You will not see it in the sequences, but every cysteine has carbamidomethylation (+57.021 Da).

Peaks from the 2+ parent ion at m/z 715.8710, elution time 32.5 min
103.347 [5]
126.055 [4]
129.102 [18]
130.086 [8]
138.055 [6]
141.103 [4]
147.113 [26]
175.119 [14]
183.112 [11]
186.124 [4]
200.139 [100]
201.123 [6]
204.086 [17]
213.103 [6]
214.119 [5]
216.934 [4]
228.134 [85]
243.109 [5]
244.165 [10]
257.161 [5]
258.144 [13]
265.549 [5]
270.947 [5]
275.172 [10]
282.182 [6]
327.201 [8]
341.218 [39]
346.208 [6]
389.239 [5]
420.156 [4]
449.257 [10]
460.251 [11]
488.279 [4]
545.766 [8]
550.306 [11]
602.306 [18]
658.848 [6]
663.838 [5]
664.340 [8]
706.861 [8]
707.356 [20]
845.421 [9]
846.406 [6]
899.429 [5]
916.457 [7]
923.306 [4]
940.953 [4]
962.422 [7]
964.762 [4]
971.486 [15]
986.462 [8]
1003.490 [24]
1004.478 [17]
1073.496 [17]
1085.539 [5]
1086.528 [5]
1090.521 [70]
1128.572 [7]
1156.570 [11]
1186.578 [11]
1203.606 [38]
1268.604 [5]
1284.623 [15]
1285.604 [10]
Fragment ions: 129.102 (y1-H2O+), 130.086 (y1-NH3+), 147.113 (y1+), 183.112 (internal-LS-H2O), 200.139 (a2+), 201.123 (internal-LS), 228.134 (b2+), 257.161 (y2-H2O+), 258.144 (y2-NH3+), 275.172 (y2+), 341.218 (b3+), 346.208 (y3+), 460.251 (y4+), 545.766 (y10++), 602.306 (y11++), 658.848 (y12++), 706.861 (prec-H2O++), 707.356 (prec-NH3++), 845.421 (y7+), 899.429 (y8-NH3+), 916.457 (y8+), 971.486 (b9+), 986.462 (y9-NH3+), 1003.490 (y9+), 1073.496 (y10-NH3+), 1085.539 (b10+), 1090.521 (y10+), 1128.572 (a11+), 1156.570 (b11+), 1186.578 (y11-NH3+), 1203.606 (y11+), 1284.623 (b12+)
Best match: NLLSSANRDNAQK
Estimated probability: 0.99
Bonds covered: 10 of 12; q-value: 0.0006; Stretches of unproven order: N7-D9

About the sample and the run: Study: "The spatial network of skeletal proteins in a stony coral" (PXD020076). Species sampled: Stylophora pistillata. The study maps spatial protein–protein interactions among the organic matrix proteins embedded in the skeleton of the stony coral Stylophora pistillata. Cleaned, powdered skeleton was chemically cross-linked with BS3, then decalcified in EDTA, giving EDTA-soluble and EDTA-insoluble protein fractions. Cross-linked peptides were identified by tandem mass spectrometry to build interaction networks. Experimental condition: material: skeleton (cleaned skeletal powder); treatment: BS3 cross-linking; extract: EDTA-insoluble skeletal organic matrix. Enzyme used for proteolysis: trypsin. These spectra were measured on Q Exactive HF.